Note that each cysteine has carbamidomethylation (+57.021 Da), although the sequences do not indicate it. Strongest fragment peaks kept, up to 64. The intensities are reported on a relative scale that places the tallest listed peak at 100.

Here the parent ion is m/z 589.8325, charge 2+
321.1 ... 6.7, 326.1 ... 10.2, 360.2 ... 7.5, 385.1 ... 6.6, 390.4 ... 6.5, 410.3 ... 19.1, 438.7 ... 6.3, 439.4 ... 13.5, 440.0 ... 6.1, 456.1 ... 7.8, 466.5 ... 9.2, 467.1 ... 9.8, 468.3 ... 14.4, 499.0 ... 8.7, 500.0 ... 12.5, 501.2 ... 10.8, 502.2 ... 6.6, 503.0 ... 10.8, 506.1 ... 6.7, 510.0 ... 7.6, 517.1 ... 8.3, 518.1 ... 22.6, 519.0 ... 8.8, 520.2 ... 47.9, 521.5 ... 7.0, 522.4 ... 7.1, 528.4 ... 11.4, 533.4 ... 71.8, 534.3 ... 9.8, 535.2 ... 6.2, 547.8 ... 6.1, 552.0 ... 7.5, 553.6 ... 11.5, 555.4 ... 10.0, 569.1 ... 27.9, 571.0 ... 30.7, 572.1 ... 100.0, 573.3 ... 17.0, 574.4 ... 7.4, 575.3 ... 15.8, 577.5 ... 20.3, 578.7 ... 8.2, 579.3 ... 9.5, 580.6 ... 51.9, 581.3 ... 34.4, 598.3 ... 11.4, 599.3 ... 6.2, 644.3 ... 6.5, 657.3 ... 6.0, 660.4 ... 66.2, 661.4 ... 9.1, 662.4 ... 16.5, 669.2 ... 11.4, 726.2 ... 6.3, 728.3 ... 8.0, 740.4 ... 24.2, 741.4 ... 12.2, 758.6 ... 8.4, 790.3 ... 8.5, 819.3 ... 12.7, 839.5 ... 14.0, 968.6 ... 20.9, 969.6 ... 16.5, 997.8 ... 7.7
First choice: LPEVAAFIYR
Reliability: 0.99
Elemental formula: C57H87N13O14
Theoretical neutral mass: 1177.6495 Da
Precursor error: +0.8 ppm
Share of listed intensity explained: 26%
Bond coverage: 7 of 9
Protein: Citrate synthase (KP509_34G074100, A0A8T2QLN8)
Protein positions: 211-220
Species: Ceratopteris richardii
Fragment annotation:
321.1 ... 6.7 <y2-NH3>, 326.1 ... 10.2 <?>, 360.2 ... 7.5 <?>, 385.1 ... 6.6 <?>, 390.4 ... 6.5 <?>, 410.3 ... 19.1 <?>, 438.7 ... 6.3 <?>, 439.4 ... 13.5 <b4>, 440.0 ... 6.1 <?>, 456.1 ... 7.8 <?>, 466.5 ... 9.2 <?>, 467.1 ... 9.8 <?>, 468.3 ... 14.4 <?>, 499.0 ... 8.7 <?>, 500.0 ... 12.5 <?>, 501.2 ... 10.8 <?>, 502.2 ... 6.6 <?>, 503.0 ... 10.8 <?>, 506.1 ... 6.7 <?>, 510.0 ... 7.6 <?>, 517.1 ... 8.3 <?>, 518.1 ... 22.6 <?>, 519.0 ... 8.8 <?>, 520.2 ... 47.9 <?>, 521.5 ... 7.0 <?>, 522.4 ... 7.1 <?>, 528.4 ... 11.4 <?>, 533.4 ... 71.8 <y9++>, 534.3 ... 9.8 <?>, 535.2 ... 6.2 <?>, 547.8 ... 6.1 <?>, 552.0 ... 7.5 <?>, 553.6 ... 11.5 <?>, 555.4 ... 10.0 <?>, 569.1 ... 27.9 <?>, 571.0 ... 30.7 <?>, 572.1 ... 100.0 <?>, 573.3 ... 17.0 <?>, 574.4 ... 7.4 <?>, 575.3 ... 15.8 <?>, 577.5 ... 20.3 <?>, 578.7 ... 8.2 <?>, 579.3 ... 9.5 <?>, 580.6 ... 51.9 <p-H2O++>, 581.3 ... 34.4 <?>, 598.3 ... 11.4 <y4>, 599.3 ... 6.2 <?>, 644.3 ... 6.5 <?>, 657.3 ... 6.0 <?>, 660.4 ... 66.2 <?>, 661.4 ... 9.1 <?>, 662.4 ... 16.5 <?>, 669.2 ... 11.4 <y5>, 726.2 ... 6.3 <?>, 728.3 ... 8.0 <b7>, 740.4 ... 24.2 <y6>, 741.4 ... 12.2 <y6 M+1>, 758.6 ... 8.4 <?>, 790.3 ... 8.5 <?>, 819.3 ... 12.7 <?>, 839.5 ... 14.0 <y7>, 968.6 ... 20.9 <y8>, 969.6 ... 16.5 <y8 M+1>, 997.8 ... 7.7 <?>

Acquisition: The origin of the sample is Ceratopteris richardii. Sample conditions: run type: fraction series; material: frond extract; extract: native extract, size exclusion chromatography. Protein digestion was performed with trypsin. The peptides were measured on Orbitrap Fusion. Fragment m/z values are accurate only to about 0.5.